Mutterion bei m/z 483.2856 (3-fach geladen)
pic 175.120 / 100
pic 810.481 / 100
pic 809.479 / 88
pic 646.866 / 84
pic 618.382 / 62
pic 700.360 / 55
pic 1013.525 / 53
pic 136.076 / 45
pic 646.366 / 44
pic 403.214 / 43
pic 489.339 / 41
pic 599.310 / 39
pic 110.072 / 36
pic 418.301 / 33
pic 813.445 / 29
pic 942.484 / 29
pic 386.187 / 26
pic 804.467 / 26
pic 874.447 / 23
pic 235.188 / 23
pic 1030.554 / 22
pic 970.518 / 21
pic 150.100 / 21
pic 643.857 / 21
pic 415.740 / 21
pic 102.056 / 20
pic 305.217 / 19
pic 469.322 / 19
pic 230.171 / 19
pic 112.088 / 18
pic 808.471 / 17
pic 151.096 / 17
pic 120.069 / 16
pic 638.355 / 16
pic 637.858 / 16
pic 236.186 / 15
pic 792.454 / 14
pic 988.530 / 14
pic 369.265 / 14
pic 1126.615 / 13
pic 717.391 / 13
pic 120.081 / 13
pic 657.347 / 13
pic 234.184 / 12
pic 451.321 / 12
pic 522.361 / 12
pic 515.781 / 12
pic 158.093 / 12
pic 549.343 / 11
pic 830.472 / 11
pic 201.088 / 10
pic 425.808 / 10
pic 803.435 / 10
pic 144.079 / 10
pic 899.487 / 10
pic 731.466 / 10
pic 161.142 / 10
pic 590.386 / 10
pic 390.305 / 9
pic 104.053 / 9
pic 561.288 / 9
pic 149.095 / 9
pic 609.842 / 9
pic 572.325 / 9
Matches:
- [TMTpro]-LAELTGRPMR: very high, 99%
Modified residues: a TMTpro tag on the N-terminus; Share of listed intensity explained: 45%; Cleavages seen: 6 of 9; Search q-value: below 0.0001; Taxon: Mus musculus; Order not fixed by the main ion series: T5-R7, P8-M9
What each peak is:
imm. E: 102.056
imm. M: 104.053
imm. R-NH3: 112.088
y1-NH3: 158.093
y1: 175.120
int. AE: 201.088
whole tag: 305.217
y3-NH3: 386.187
a1: 390.305
y3: 403.214
y7²⁺: 415.740
b1: 418.301
b2: 489.339
y9²⁺: 515.781
a3: 590.386
y5-NH3: 599.310
b3: 618.382
y6-NH3: 700.360
y6: 717.391
b4: 731.466
y7-NH3: 813.445
y7: 830.472
y8-NH3: 942.484
y9-NH3: 1013.525
y9: 1030.554

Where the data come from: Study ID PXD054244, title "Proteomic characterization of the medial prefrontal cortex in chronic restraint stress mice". Material from Mus musculus was analysed. Sample details: material: medial prefrontal cortex. Cleavage enzyme: trypsin. The instrument in this experiment was Orbitrap Fusion Lumos.